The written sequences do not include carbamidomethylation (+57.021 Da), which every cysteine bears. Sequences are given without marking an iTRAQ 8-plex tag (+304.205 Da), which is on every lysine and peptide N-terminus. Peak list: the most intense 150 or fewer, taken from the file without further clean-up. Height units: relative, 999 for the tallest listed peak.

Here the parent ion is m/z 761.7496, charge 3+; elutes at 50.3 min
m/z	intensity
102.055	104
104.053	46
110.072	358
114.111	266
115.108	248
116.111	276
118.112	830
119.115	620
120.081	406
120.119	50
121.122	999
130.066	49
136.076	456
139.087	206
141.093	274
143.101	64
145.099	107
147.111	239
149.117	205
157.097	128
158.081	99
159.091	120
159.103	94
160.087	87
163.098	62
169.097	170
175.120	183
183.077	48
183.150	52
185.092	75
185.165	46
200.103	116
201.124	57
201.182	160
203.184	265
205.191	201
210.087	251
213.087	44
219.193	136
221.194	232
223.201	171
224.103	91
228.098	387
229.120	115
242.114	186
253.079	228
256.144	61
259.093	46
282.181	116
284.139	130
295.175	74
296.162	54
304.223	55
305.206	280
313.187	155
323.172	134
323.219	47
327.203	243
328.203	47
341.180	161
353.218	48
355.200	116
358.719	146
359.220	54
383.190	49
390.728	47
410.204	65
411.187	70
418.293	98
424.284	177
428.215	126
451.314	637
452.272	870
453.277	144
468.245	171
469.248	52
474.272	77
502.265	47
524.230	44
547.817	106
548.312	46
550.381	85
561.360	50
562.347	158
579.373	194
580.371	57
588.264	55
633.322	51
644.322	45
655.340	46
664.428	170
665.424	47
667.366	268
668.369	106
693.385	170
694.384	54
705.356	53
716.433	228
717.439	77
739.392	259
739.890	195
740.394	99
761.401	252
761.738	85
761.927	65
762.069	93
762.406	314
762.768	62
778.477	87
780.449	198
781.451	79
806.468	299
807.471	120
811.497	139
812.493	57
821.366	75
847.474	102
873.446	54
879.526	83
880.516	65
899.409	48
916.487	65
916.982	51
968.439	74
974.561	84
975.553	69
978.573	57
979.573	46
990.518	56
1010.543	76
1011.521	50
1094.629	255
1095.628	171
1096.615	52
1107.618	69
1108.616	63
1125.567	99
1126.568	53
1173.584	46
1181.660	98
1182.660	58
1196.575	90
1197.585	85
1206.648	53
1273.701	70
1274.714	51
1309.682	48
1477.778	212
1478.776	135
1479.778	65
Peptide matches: {"FPSGIPALADYMHQK": "very high"}
Modified residues: only the fixed ones; Molecular formula: C91[13C]14H163N25[15N]2O27S; Share of listed intensity explained: 46%; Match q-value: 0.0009; Protein's organism: Penaeus vannamei
Explained peaks:
ion	m/z
imm. M	104.053
imm. H	110.072
reporter ion	114.111
reporter ion	115.108
reporter ion	116.111
reporter ion	118.112
reporter ion	119.115
reporter ion	120.119
reporter ion	121.122
imm. Y	136.076
PSG-H2O internal	224.103
PSG internal	242.114
IPA internal	282.181
PALA internal	353.218
y3^2	358.719
y3^2 isotope	359.220
a1	424.284
y1	451.314
b1	452.272
b1 isotope	453.277
PALAD internal	468.245
PALAD internal isotope	469.248
y2-NH3	562.347
y2	579.373
y2 isotope	580.371
y8^2	655.340
b4	693.385
b4 isotope	694.384
y3	716.433
y3 isotope	717.439
y10^2	739.392
y10^2 isotope	739.890
y10^2 2nd isotope	740.394
a5	778.477
b5	806.468
b5 isotope	807.471
y4	847.474
y14^2	916.487
y14^2 isotope	916.982
b7	974.561
y5	1010.543
y6	1125.567
y6 isotope	1126.568
b10	1273.701
b10 isotope	1274.714
y8	1309.682
y10	1477.778
y10 isotope	1478.776
y10 2nd isotope	1479.778

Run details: Organism(s): Penaeus vannamei. Experimental condition: material: hepatopancreas; treatment: white spot syndrome virus infection; time: 12 h post infection. Digestion enzyme: trypsin. The experiment used Q Exactive HF as its mass spectrometer.